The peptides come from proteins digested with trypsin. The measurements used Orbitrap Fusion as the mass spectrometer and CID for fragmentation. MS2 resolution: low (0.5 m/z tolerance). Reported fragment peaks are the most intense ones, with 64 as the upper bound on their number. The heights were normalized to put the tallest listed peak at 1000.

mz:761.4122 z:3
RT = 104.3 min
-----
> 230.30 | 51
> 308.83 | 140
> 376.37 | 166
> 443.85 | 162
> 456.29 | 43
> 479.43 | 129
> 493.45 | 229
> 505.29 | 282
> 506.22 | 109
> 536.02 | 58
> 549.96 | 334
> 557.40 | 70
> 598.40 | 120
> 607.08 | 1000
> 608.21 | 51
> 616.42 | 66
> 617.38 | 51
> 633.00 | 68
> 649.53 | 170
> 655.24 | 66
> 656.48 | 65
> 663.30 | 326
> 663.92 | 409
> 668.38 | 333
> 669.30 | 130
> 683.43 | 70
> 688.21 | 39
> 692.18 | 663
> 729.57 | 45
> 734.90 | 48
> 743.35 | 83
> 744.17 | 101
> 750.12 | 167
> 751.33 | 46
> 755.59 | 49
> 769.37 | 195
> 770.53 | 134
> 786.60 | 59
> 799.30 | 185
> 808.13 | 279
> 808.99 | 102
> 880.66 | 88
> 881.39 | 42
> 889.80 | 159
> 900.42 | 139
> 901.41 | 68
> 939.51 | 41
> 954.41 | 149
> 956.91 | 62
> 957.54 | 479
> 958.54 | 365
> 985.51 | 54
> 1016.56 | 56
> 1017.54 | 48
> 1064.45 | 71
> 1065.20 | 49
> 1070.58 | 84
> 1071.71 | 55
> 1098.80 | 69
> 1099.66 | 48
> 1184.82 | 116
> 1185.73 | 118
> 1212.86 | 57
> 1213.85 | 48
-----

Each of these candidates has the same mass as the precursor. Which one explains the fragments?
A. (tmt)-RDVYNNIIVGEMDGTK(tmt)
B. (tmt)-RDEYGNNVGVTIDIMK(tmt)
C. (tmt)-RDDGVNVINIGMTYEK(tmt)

Answer: C ((tmt)-RDDGVNVINIGMTYEK(tmt)). b and y ions that find a matching peak: 4 for A, 3 for B and 26 for C.

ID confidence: almost certain
Interpreted peaks: 607.08 -> b9^2, 692.18 -> b11^2, 957.54 -> y6, 958.54 -> y6 M+1, 549.96 -> b8^2, 668.38 -> y3, 663.30 -> b10^2, 505.29 -> y2, 808.13 -> b13^2, 493.45 -> b7^2, 769.37 -> y4, 649.53 -> y9^2, 376.37 -> y1, 443.85 -> b6^2, 889.80 -> b14^2, 954.41 -> b15^2, 308.83 -> b3^2, 900.42 -> y5, 669.30 -> y3 M+1, 479.43 -> y6^2, 506.22 -> y2 M+1, 880.66 -> b14-H2O^2, 1070.58 -> y7, 901.41 -> y5 M+1, 616.42 -> b3, 1071.71 -> y7 M+1, 985.51 -> b7, 939.51 -> y6-H2O